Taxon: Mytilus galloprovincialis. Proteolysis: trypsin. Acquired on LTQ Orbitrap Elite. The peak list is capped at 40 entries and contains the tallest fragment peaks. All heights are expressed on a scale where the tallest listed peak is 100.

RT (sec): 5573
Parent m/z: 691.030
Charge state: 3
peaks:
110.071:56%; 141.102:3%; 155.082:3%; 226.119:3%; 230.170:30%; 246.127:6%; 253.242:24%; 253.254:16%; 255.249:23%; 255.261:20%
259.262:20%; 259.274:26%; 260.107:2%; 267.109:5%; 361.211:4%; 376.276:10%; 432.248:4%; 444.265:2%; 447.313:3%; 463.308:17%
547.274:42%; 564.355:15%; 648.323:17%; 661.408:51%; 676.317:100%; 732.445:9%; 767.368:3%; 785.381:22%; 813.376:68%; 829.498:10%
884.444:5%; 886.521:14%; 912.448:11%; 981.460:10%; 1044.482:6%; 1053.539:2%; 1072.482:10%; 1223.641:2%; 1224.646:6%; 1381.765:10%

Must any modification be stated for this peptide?
Yes. On the peptide: a TMT 6/10/11-plex tag on the N-terminus, carbamidomethylation on C7 and a TMT 6/10/11-plex tag on K15.

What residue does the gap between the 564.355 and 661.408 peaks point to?
Delta = 97.053; match: proline (P) (residue mass 97.053).

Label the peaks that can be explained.
y1	376.276
y2	463.308
y3	564.355
y4	661.408
y5	732.445
y6	829.498
y7	886.521
b1	361.211
b2	432.248
b3	547.274
b4	676.317
b5	813.376
b6	912.448
b7	1072.482
a4	648.323
a5	785.381
a6	884.444
a7	1044.482
int GP	155.082
int GPA	226.119
int VC[+57.0215]	260.107
int EH	267.109
Imm-H	110.071
intact tag	230.170

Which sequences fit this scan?
[+229.1629]-MADEHVC[+57.0215]IGPAPTSK[+229.1629] 0.99